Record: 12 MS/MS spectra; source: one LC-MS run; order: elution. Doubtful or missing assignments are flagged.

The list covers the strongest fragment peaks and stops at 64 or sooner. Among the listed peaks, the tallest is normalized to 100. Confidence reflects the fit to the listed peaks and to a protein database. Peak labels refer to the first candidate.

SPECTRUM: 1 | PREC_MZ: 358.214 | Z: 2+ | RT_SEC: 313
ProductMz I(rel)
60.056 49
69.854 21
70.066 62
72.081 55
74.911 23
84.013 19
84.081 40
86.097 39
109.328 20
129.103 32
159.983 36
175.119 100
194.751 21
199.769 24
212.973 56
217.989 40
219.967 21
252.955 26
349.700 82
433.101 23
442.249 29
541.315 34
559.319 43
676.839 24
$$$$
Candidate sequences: unidentified

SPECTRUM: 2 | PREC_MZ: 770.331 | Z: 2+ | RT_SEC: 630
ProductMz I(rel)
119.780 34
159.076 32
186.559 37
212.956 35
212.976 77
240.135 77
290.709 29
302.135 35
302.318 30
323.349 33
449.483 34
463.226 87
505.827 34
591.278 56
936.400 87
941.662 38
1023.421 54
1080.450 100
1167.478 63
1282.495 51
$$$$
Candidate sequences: no confident match

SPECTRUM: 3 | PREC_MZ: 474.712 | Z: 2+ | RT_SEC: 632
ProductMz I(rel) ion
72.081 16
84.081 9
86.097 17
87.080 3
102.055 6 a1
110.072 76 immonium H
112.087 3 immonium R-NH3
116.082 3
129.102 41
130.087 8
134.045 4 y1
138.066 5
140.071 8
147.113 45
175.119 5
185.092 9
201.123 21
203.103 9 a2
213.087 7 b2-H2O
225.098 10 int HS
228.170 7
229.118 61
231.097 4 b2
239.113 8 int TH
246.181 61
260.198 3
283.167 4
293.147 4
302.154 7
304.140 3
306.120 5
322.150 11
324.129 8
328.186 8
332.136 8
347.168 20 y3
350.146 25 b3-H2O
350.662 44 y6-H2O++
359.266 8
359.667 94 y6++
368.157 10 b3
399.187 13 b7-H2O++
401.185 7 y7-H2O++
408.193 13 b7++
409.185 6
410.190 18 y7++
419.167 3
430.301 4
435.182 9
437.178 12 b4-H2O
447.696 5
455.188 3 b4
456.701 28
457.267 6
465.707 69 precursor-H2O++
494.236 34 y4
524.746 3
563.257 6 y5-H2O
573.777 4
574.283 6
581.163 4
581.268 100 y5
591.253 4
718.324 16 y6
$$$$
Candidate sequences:
* ETHSFGRD (confidence 0.95)
Explained intensity: 57%

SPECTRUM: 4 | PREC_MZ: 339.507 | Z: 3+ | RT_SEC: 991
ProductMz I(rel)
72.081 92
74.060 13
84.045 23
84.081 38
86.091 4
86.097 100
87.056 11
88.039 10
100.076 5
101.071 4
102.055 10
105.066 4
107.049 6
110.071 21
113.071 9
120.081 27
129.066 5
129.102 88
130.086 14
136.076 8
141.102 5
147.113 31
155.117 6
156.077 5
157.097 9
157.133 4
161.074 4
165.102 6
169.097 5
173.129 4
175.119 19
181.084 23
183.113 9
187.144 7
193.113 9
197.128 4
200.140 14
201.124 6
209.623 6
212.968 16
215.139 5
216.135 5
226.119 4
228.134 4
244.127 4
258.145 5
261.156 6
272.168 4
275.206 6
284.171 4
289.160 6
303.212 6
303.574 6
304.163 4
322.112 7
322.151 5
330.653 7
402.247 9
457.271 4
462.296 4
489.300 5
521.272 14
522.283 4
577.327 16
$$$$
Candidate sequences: not identified

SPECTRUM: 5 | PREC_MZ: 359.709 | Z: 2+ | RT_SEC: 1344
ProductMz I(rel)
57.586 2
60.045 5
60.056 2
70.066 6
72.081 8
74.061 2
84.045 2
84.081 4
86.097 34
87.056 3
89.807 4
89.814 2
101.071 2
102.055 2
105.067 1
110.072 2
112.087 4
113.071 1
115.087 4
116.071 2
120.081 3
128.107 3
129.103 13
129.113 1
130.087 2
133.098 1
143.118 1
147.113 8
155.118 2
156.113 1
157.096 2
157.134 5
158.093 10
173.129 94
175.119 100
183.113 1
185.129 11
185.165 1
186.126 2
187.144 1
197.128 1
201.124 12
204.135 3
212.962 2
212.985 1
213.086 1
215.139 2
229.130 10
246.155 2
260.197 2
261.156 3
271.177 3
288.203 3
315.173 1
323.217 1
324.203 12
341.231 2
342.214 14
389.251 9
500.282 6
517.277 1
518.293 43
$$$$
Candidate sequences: unassigned

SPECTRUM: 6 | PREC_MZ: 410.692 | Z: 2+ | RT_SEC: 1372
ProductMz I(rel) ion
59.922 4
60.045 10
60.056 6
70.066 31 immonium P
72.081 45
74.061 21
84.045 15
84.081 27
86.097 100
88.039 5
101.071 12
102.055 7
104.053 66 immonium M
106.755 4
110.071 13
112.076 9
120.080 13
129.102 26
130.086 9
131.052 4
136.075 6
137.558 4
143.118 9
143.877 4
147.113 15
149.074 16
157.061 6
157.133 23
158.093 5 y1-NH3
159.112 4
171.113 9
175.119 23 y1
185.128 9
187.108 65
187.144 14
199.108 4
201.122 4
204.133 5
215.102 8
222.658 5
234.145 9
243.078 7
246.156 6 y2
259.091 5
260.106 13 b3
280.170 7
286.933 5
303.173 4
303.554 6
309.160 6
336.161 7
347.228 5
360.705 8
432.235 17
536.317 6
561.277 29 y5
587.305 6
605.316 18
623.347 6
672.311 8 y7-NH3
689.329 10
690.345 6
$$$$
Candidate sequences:
* MAGAM(+15.99)PAR (confidence 0.40)

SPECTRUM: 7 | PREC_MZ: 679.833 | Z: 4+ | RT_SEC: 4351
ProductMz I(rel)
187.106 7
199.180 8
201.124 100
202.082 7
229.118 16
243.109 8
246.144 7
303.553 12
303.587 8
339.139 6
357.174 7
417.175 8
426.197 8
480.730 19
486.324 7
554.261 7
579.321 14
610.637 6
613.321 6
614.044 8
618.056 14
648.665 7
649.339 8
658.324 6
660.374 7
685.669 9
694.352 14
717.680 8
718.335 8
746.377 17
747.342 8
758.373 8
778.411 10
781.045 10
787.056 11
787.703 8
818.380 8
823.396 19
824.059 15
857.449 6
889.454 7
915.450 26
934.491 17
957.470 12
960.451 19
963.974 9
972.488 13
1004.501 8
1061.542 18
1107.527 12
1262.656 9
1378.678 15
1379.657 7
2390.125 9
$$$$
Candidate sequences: no reliable match

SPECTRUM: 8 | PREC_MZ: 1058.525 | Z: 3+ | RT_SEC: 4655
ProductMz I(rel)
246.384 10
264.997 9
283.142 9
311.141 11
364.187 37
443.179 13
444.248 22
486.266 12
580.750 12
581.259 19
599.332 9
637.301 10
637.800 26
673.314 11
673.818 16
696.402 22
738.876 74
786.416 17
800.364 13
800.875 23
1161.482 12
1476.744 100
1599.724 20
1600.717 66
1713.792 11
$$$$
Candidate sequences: no peptide assigned

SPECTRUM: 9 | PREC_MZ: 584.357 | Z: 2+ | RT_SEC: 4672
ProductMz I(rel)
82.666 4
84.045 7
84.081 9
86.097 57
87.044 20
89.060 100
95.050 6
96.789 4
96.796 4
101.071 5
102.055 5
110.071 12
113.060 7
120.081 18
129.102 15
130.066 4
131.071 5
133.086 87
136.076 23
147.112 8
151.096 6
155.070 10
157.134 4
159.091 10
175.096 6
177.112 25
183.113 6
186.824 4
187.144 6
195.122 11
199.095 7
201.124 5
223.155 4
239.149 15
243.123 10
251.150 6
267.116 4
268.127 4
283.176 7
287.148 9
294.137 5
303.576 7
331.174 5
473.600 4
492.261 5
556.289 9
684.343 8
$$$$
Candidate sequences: not identified

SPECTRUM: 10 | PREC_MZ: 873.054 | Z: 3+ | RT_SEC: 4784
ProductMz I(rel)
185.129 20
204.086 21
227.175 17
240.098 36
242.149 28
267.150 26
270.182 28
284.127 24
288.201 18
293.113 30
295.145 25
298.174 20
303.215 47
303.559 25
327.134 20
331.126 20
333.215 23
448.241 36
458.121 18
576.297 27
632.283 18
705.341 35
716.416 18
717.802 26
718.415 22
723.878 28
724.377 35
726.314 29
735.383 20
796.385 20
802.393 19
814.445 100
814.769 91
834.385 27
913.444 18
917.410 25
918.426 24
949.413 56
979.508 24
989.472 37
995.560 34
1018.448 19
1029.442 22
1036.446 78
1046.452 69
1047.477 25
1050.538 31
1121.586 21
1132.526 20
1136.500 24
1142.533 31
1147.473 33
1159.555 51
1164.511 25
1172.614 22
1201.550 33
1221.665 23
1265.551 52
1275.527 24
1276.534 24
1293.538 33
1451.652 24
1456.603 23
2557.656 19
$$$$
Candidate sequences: unassigned

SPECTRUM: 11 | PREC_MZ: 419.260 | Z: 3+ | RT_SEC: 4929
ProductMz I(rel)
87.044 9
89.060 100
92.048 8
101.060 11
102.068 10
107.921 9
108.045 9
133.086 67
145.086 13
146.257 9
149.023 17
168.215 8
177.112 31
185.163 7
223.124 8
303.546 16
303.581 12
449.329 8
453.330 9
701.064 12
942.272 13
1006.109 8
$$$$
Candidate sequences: unidentified

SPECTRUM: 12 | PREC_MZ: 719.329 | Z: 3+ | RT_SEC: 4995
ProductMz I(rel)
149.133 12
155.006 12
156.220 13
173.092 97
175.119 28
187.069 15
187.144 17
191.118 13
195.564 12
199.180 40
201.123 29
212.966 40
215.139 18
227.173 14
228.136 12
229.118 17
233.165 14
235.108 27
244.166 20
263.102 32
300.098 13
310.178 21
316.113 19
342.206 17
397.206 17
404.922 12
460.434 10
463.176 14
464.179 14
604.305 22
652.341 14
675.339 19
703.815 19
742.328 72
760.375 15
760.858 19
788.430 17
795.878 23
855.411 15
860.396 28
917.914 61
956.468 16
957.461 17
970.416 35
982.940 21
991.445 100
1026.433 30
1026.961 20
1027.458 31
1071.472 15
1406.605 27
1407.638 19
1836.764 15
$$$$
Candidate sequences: not identified

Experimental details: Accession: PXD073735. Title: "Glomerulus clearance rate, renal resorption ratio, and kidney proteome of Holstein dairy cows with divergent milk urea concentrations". Species sampled: Bos taurus. Sample details: strain: German Holstein; material: kidney cortex and medulla; medium: total mixed ration, 15% crude protein. Peptides were generated by digestion with trypsin. The mass spectrometer was Q Exactive HF.